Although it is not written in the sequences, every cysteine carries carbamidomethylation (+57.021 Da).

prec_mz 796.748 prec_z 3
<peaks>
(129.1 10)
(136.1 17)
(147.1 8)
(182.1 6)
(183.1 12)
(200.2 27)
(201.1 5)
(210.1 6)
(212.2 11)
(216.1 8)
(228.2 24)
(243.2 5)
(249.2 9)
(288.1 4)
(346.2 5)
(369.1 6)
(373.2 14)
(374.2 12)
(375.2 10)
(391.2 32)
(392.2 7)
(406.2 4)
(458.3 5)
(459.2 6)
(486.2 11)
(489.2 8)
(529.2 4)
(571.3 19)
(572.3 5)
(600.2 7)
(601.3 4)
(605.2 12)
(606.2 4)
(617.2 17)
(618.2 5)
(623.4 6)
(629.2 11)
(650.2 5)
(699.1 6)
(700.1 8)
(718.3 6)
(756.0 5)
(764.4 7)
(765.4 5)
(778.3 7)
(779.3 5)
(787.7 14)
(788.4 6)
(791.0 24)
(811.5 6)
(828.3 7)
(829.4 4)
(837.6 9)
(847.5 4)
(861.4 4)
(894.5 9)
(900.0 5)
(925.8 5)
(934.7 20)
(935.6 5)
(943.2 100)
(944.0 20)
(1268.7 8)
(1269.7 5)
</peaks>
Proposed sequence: QVYIPNYNKPNPNQISANSVK
Posterior probability: 0.99
Monoisotopic mass: 2387.2234 Da
Bond coverage: 12 of 20
Protein: Mta1 protein (Mta1, Q2KHS8)
Measured neutral mass: 2387.222 Da
Residues whose order the peaks leave open: Q1-V2, P10-N11, P12-Q14, S16-V20
Ion assignments:
- y17^2, 943.2
- b3, 391.2
- a2, 200.2
- b2, 228.2
- parent-H2O^3, 791.0
- Imm-Y, 136.1
- b3-H2O, 373.2
- y6, 605.2
- y17^3, 629.2
- b4-H2O, 486.2
- y1-H2O, 129.1
- y16^2, 894.5
- y15^2, 837.6
- y12, 1268.7
- y1, 147.1
- b3 M+1, 392.2
- b2-H2O, 210.1
- y7, 718.3
- y13^2, 699.1
- y12 M+1, 1269.7
- y14^2, 756.0
- b7-NH3, 861.4
- y10^2, 529.2
- y6 M+1, 606.2

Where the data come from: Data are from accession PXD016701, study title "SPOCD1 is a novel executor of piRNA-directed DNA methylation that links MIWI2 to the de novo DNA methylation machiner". The sample is from Mus musculus. The sample: material: foetal testis; time: embryonic day 16.5; genotype: Spocd1 HA-tagged (Spocd1HA/+); treatment: benzonase; extract: anti-HA immunoprecipitation. The digestion used trypsin. Peptides were fragmented with HCD and the spectra were recorded on Orbitrap Fusion Lumos. Fragment tolerance: 0.5 m/z.